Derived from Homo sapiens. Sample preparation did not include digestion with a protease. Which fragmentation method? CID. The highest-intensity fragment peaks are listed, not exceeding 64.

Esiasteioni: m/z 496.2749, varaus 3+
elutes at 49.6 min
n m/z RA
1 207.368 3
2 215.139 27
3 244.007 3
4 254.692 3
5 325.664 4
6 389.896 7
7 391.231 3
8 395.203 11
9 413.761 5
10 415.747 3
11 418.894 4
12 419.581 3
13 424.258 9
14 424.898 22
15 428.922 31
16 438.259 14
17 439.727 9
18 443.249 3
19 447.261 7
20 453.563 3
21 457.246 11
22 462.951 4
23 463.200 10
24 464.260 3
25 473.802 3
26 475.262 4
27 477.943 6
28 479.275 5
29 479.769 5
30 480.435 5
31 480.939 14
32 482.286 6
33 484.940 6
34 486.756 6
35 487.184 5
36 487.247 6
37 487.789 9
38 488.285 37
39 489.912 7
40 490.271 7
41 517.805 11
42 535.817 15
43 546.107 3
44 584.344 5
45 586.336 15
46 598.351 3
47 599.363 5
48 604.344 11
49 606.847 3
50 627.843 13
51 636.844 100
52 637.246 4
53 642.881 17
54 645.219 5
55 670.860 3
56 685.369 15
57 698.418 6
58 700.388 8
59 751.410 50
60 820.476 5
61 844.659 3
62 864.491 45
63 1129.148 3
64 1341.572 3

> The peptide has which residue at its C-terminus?
V (valine).

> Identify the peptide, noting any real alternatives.
SDLHAHKLRVDPV - confident

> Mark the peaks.
y2 = 215.139; y6 = 698.418; y7^2 = 413.761; y8^2 = 482.286; y9^2 = 517.805; y10^2 = 586.336; y11^2 = 642.881; y11^3 = 428.922; y12^2 = 700.388; b7^2 = 395.203; b11^2 = 636.844; b12^2 = 685.369; b11-18^2 = 627.843; prec-18^3 = 490.271